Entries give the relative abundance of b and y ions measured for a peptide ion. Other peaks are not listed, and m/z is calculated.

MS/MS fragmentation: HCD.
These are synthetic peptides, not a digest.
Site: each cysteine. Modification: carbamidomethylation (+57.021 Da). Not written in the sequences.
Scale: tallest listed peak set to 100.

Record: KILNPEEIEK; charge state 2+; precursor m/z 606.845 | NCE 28
147.113 = 16 "y1" / 242.186 = 10 "b2" / 276.155 = 12 "y2"
355.270 = 10 "b3" / 389.239 = 9 "y3" / 469.313 = 5 "b4"
518.282 = 7 "y4" / 647.325 = 2 "y5" / 695.409 = 3 "b6"
744.377 = 69 "y6" / 824.451 = 14 "b7" / 858.420 = 40 "y7"
937.535 = 14 "b8" / 971.504 = 100 "y8" / 1066.578 = 16 "b9"
1084.589 = 36 "y9"

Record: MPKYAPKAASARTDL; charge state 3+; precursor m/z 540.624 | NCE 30
132.102 = 6 "y1" / 229.101 = 5 "b2" / 331.677 = 2 "y6^2"
344.678 = 3 "b6^2" / 357.195 = 6 "b3" / 367.196 = 1 "y7^2"
402.714 = 2 "y8^2" / 408.725 = 12 "b7^2" / 444.244 = 14 "b8^2"
466.762 = 2 "y9^2" / 479.763 = 7 "b9^2" / 504.278 = 2 "y4"
515.288 = 25 "y10^2" / 520.259 = 4 "b4" / 523.279 = 2 "b10^2"
550.807 = 11 "y11^2" / 575.315 = 9 "y5" / 591.296 = 12 "b5"
632.338 = 39 "y12^2" / 636.848 = 9 "b12^2" / 662.347 = 36 "y6"
696.386 = 41 "y13^2" / 733.384 = 44 "y7" / 744.912 = 100 "y14^2"
804.421 = 47 "y8" / 816.444 = 4 "b7" / 932.516 = 4 "y9"
1029.569 = 13 "y10" / 1100.606 = 3 "y11" / 1263.669 = 4 "y12"

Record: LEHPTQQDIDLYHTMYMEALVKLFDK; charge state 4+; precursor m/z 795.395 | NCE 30
147.113 = 31 "y1" / 243.134 = 13 "b2" / 262.140 = 10 "y2"
325.697 = 5 "y5^2" / 380.193 = 100 "b3" / 409.208 = 21 "y3"
431.773 = 5 "y7^2" / 467.292 = 15 "y8^2" / 475.222 = 18 "b8^2"
522.292 = 38 "y4" / 575.962 = 8 "y14^3" / 578.293 = 3 "b5"
589.278 = 13 "b10^2" / 645.820 = 5 "b11^2" / 650.387 = 44 "y5"
706.352 = 10 "b6" / 744.048 = 15 "y18^3" / 744.385 = 13 "y12^2"
749.456 = 51 "y6" / 794.909 = 31 "y13^2" / 834.410 = 8 "b7"
846.405 = 23 "b14^2" / 862.540 = 18 "y7" / 863.439 = 23 "y14^2"
901.445 = 10 "y22^3" / 911.925 = 18 "b15^2" / 933.577 = 36 "y8"
933.796 = 36 "y23^3" / 944.970 = 13 "y15^2" / 949.437 = 33 "b8"
979.482 = 13 "y24^3" / 993.457 = 38 "b16^2" / 1058.977 = 26 "b17^2"
1062.619 = 23 "y9" / 1123.498 = 23 "b18^2" / 1159.017 = 18 "b19^2"
1177.548 = 15 "b10" / 1290.632 = 13 "b11"

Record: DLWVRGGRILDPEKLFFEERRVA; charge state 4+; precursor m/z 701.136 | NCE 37
229.118 = 4 "b2" / 251.166 = 11 "y4^2" / 315.688 = 14 "y5^2"
345.224 = 2 "y3" / 415.198 = 3 "b3" / 453.743 = 2 "y7^2"
470.759 = 9 "b8^2" / 501.326 = 3 "y4" / 507.612 = 2 "y12^3"
527.301 = 4 "b9^2" / 583.665 = 2 "b15^3" / 583.843 = 22 "b10^2"
630.368 = 2 "y5" / 641.357 = 100 "b11^2" / 647.867 = 10 "y10^2"
670.367 = 2 "b5" / 689.883 = 1 "b12^2" / 692.385 = 2 "y17^3"
711.392 = 2 "y18^3" / 712.388 = 3 "y11^2" / 754.404 = 7 "b13^2"
760.915 = 86 "y12^2" / 763.426 = 3 "y19^3" / 818.452 = 8 "b14^2"
874.970 = 3 "y14^2" / 931.512 = 2 "y15^2" / 1053.548 = 1 "y8"